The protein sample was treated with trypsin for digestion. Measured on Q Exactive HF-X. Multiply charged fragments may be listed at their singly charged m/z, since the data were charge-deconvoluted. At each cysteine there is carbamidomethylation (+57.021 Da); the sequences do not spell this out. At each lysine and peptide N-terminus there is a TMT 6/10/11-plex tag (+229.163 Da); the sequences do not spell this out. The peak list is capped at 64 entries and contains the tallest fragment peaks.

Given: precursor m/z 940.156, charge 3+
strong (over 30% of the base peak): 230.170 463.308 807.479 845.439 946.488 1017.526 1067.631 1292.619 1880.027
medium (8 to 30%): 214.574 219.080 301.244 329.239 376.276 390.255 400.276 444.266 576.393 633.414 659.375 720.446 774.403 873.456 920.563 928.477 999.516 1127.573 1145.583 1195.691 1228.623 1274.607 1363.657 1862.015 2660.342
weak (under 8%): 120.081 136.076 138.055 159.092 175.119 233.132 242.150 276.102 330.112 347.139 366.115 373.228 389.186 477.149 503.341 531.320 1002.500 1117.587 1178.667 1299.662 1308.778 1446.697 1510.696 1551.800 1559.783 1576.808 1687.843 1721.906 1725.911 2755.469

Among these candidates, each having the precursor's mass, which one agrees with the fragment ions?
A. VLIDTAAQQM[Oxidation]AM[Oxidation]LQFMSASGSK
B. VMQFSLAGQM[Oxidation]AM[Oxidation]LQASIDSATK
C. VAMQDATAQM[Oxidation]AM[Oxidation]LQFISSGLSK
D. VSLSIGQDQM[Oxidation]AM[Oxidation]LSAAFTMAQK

VAMQDATAQM[Oxidation]AM[Oxidation]LQFISSGLSK, candidate C. The b and y ion matches total 3 for A, 2 for B, 22 for C and 2 for D.

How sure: high, 99%
Interpreted peaks:
y1: 376.276
y2: 463.308
y3: 576.393
y4: 633.414
y5: 720.446
y6: 807.479
y7: 920.563
y8: 1067.631
y9: 1195.691
y10: 1308.778
b1: 329.239
b2: 400.276
b3: 531.320
b4: 659.375
b5: 774.403
b6: 845.439
b7: 946.488
b8: 1017.526
b9: 1145.583
b10: 1292.619
b11: 1363.657
b12: 1510.696
y9-NH3: 1178.667
b7-H2O: 928.477
b8-H2O: 999.516
b9-H2O: 1127.573
b10-CH4SO: 1228.623
b10-H2O: 1274.607
b11-CH4SO: 1299.662
b12-CH4SO: 1446.697
b13-CH4SO: 1559.783
b14-CH4SO: 1687.843
a1: 301.244
a9: 1117.587
int(M[Oxidation]A): 219.080
int(LQ): 242.150
int(QM[Oxidation]): 276.102
int(AQM[Oxidation]): 347.139
int(M[Oxidation]AM[Oxidation]): 366.115
int(M[Oxidation]LQ): 389.186
imm. F: 120.081
intact tag: 230.170